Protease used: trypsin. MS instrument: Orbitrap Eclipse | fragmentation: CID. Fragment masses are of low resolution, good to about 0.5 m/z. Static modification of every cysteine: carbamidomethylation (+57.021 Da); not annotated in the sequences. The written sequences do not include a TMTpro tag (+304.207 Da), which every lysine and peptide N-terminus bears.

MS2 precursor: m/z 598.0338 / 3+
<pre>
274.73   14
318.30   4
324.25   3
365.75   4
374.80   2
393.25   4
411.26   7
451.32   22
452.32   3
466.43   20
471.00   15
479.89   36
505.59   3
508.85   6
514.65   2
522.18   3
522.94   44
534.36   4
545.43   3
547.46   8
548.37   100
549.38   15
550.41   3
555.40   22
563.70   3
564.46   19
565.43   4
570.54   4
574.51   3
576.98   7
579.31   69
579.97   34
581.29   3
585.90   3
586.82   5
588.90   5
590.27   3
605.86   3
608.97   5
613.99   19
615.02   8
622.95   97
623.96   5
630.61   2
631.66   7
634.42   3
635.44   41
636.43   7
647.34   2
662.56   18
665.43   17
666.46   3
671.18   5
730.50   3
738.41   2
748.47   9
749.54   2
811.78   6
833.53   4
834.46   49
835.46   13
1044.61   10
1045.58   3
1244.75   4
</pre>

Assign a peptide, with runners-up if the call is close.
LGDPFPILSPK (99%)

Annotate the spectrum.
y1 +K: 451.32
y2 +P: 548.37
y2^2: 274.73
y3 +S: 635.44
y3^2: 318.30
y4 +L: 748.47
y4^2: 374.80
y6^2 +PI: 479.89
b3 +LGD: 590.27
b5 +PF: 834.46
b6^2 +P: 466.43
b7 +I: 1044.61
b7^2: 522.94
b8^2 +L: 579.31
b9 +S: 1244.75
b9^2: 622.95
y4-H2O: 730.50
y6-H2O^2: 471.00
b9-H2O^2: 613.99
b10-H2O^2: 662.56
y1 iso1: 452.32
y2 iso1: 549.38
y3 iso1: 636.43
y4 iso1: 749.54
b5 iso1: 835.46
b7 iso1: 1045.58

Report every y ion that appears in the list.
y1, y2, y3, y4 and y6.

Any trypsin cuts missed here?
No site was missed.